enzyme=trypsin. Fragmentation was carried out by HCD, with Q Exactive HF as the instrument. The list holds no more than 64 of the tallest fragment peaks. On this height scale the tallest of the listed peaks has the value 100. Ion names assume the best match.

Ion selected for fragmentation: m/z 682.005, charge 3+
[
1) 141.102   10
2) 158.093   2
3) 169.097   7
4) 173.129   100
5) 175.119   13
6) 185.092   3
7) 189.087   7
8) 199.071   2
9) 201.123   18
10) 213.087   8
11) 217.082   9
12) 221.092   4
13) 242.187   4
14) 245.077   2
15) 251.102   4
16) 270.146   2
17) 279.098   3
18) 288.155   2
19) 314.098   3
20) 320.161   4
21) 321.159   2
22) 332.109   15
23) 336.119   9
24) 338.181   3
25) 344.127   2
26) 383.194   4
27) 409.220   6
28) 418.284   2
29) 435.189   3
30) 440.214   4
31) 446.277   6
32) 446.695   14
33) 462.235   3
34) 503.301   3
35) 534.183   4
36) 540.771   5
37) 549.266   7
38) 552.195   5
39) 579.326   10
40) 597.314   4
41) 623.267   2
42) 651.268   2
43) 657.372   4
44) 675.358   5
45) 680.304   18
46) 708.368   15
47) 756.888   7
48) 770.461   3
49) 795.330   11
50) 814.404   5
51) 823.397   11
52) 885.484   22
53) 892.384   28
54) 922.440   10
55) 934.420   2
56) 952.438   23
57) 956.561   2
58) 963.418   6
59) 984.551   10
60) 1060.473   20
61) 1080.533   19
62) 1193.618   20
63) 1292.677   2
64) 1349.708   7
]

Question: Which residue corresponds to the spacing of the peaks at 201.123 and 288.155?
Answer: Gap of 87.032 observed, consistent with residue mass 87.032 for serine (S).

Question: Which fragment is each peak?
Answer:
173.129,a_2
952.438,y_8
1193.618,y_10
1080.533,y_9
201.123,b_2
332.109,int(SED)
708.368,y_6
175.119,y_1
823.397,y_7
579.326,y_5
922.440,y_16(2+)
217.082,int(SE)
336.119,int(DYG)
189.087,int(SE-CO)
756.888,y_13(2+)
1349.708,y_12
409.220,y_3
540.771,y_9(2+)
814.404,y_14(2+)
675.358,y_12(2+)
597.314,y_10(2+)
320.161,int(YGV)
242.187,int(LK)
251.102,int(DY-CO)
221.092,int(YG)
435.189,int(DYGV)
279.098,int(DY)
338.181,y_2
314.098,int(SED-H2O)
1292.677,y_11
199.071,int(SE-H2O)
934.420,y_8-H2O
288.155,b_3
270.146,b_3-H2O
321.159,y_2-NH3
245.077,int(ED)
158.093,y_1-NH3

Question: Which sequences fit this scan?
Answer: SLSEDYGVLKEDEGIAYR (99%)

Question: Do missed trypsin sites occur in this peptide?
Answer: Yes; the enzyme missed 1, after K10.

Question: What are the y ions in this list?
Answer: y1, y2, y3, y5, y6, y7, y8, y9, y10, y11, y12, y13, y14 and y16.

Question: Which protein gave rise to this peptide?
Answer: Peroxiredoxin-2 (PRDX2, A0ABI8ARQ5), residues 110 to 127.

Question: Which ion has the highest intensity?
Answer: It is a_2 at m/z 173.129: the first 2 residues (SL), charge 1+, minus CO.